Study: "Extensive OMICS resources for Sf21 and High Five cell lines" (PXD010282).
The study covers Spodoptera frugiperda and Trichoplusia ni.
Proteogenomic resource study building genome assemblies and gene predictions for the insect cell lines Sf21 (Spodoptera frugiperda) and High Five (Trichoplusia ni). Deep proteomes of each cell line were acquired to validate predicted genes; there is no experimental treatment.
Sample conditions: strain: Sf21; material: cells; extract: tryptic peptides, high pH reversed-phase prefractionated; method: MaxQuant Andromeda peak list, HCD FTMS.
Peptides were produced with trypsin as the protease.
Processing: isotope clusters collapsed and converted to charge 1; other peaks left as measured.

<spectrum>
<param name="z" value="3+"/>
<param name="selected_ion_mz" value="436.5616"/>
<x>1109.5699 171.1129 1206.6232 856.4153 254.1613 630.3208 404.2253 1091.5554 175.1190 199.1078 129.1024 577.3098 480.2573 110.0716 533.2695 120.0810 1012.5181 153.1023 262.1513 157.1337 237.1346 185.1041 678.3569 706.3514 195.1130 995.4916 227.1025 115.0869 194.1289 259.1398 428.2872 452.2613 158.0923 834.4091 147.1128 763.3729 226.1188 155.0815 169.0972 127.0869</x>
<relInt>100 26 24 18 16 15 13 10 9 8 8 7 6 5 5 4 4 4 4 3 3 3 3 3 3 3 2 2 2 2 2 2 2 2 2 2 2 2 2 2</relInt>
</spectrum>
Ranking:
1. TPPRPEPEGATR: 99%
Mods: none; Backbone bonds with an ion: 8 of 11
Ion assignments:
y1-NH3+	158.0923
a2+	171.1129
y1+	175.1190
int PP	195.1130
b2+	199.1078
int PE	227.1025
int PR	254.1613
y2-NH3+	259.1398
y4+	404.2253
b4+	452.2613
int PRPE	480.2573
y5+	533.2695
int PPRPE	577.3098
y6+	630.3208
b6+	678.3569
int PRPEPE	706.3514
y8+	856.4153
y9-NH3+	995.4916
y9+	1012.5181
y10-H2O+	1091.5554
y10+	1109.5699
y11+	1206.6232